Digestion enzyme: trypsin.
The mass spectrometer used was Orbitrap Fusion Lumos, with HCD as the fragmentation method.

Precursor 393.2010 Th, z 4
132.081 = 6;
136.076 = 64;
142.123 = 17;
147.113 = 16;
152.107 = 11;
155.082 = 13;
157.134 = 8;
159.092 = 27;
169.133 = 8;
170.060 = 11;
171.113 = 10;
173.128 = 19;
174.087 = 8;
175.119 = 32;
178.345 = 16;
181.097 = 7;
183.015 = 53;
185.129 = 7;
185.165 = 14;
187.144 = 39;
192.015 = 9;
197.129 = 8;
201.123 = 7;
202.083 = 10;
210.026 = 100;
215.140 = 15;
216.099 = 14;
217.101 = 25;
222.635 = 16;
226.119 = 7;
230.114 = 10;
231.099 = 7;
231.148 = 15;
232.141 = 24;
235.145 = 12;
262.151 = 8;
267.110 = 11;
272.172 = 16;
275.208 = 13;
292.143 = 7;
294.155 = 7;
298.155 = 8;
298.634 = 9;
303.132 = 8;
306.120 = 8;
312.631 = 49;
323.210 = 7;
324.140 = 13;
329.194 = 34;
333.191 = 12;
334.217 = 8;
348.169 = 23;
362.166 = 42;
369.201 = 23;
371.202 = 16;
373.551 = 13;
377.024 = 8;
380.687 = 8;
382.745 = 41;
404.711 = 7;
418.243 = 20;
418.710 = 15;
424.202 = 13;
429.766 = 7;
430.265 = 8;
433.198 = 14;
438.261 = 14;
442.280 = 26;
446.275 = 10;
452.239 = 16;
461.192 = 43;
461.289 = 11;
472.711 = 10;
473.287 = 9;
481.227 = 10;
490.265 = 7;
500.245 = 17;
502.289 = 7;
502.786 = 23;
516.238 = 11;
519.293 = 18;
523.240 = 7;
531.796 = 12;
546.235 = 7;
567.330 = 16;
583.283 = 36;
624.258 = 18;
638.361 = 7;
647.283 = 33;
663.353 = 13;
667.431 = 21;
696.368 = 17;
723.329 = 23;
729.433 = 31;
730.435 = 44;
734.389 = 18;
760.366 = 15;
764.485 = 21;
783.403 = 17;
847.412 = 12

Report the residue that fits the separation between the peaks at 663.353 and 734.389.
The distance between the peaks is 71.036, which fits the residue mass of alanine (A), 71.037.

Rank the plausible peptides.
{"HEGHYVIASDWKK": 0.99}

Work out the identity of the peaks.
136.076 is immonium Y, 312.631 is b5^2+, 461.192 is b4, 362.166 is b6^2+, 159.092 is immonium W, 723.329 is b6, 624.258 is b5, 734.389 is y6, 222.635 is y3-NH3^2+, 147.113 is y1, 231.148 is y3^2+, 418.710 is b7^2+, 433.198 is a4, 663.353 is y5, 275.208 is y2, 461.289 is y3, 267.110 is b2, 306.120 is b3-H2O, 231.099 is b4^2+
Likely also present: LTNSLM(+15.99)MHGR [z=3] - 175.119 is y1, 215.140 is b2, 232.141 is y2, 369.201 is y3, 500.245 is y4, 647.283 is y5, 760.366 is y6